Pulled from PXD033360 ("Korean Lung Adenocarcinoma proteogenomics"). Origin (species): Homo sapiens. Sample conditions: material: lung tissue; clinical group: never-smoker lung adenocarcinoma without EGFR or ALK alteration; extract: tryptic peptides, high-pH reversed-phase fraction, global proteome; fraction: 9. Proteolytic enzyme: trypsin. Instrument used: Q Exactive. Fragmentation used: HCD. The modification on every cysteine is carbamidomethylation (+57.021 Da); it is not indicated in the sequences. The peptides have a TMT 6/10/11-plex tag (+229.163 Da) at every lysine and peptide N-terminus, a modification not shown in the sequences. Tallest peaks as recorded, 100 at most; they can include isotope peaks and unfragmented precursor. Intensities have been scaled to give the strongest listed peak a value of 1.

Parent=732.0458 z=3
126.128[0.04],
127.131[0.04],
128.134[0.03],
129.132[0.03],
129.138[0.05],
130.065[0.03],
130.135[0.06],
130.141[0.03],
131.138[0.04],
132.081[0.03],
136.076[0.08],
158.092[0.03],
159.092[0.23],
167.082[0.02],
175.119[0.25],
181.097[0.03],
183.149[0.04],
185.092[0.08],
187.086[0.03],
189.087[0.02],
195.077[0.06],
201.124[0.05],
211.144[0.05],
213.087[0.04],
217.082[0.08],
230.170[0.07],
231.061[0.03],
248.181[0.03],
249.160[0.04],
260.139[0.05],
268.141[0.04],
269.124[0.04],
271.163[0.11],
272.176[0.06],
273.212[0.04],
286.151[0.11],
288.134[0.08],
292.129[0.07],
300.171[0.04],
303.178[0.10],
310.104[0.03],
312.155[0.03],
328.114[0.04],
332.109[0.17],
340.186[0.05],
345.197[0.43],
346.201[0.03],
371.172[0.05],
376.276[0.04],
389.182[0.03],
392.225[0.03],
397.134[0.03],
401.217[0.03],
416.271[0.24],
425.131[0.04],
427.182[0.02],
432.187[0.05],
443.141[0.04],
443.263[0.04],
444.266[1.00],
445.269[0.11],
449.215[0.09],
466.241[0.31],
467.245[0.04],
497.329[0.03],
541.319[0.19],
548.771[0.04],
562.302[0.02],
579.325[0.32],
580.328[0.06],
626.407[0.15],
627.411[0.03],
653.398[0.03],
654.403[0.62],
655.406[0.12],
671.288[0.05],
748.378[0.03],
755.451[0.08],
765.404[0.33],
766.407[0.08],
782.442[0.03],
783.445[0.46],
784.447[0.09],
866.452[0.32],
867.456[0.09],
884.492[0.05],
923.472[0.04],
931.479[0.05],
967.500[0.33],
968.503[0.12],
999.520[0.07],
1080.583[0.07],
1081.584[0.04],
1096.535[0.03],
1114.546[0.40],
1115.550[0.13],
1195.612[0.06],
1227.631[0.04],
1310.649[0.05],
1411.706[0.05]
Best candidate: DVPLETDDLTTWLYQR - 99%
Modifications: only the fixed ones | Chemical formula: C96[13C]4H153N22[15N]O32 | Monoisotopic mass: 2193.1157 Da | Error: -0.0 ppm | Source protein: Acyl-CoA:lysophosphatidylglycerol acyltransferase 1 (LPGAT1, Q92604) | Species: Homo sapiens | Precursor neutral mass: 2193.116 Da | Stretches of unproven order: none
Fragment matches:
m/z 175.119: y1
m/z 303.178: y2
m/z 466.241: y3
m/z 579.325: y4
m/z 765.404: y5
m/z 866.452: y6
m/z 967.500: y7
m/z 1080.583: y8
m/z 1195.612: y9
m/z 1310.649: y10
m/z 345.197: b1
m/z 444.266: b2
m/z 541.319: b3
m/z 654.403: b4
m/z 783.445: b5
m/z 884.492: b6
m/z 999.520: b7
m/z 1114.546: b8
m/z 1227.631: b9
m/z 158.092: y1-NH3
m/z 286.151: y2-NH3
m/z 449.215: y3-NH3
m/z 562.302: y4-NH3
m/z 748.378: y5-NH3
m/z 1096.535: b8-H2O
m/z 416.271: a2
m/z 626.407: a4
m/z 755.451: a5
m/z 183.149: internal PL-CO
m/z 189.087: internal TD-CO
m/z 211.144: internal PL
m/z 217.082: internal TD
m/z 231.061: internal DD
m/z 260.139: internal TW-CO
m/z 272.176: internal WL-CO
m/z 288.134: internal TW
m/z 292.129: internal YQ
m/z 300.171: internal WL
m/z 332.109: internal TDD
m/z 340.186: internal PLE
m/z 371.172: internal TTW-H2O
m/z 389.182: internal TTW
m/z 401.217: internal TWL
m/z 671.288: internal PLETDD
m/z 136.076: Y immonium
m/z 159.092: W immonium
m/z 230.170: tag ion
m/z 126.128: tag reporter
m/z 127.131: tag reporter
m/z 128.134: tag reporter
m/z 129.132: tag reporter
m/z 129.138: tag reporter
m/z 130.135: tag reporter
m/z 130.141: tag reporter
m/z 131.138: tag reporter
m/z 346.201: b1 13C
m/z 445.269: b2 13C
m/z 467.245: y3 13C
m/z 580.328: y4 13C
m/z 627.411: a4 13C
m/z 655.406: b4 13C
m/z 766.407: y5 13C
m/z 784.447: b5 13C
m/z 867.456: y6 13C
m/z 968.503: y7 13C
m/z 1081.584: y8 13C
m/z 1115.550: b8 13C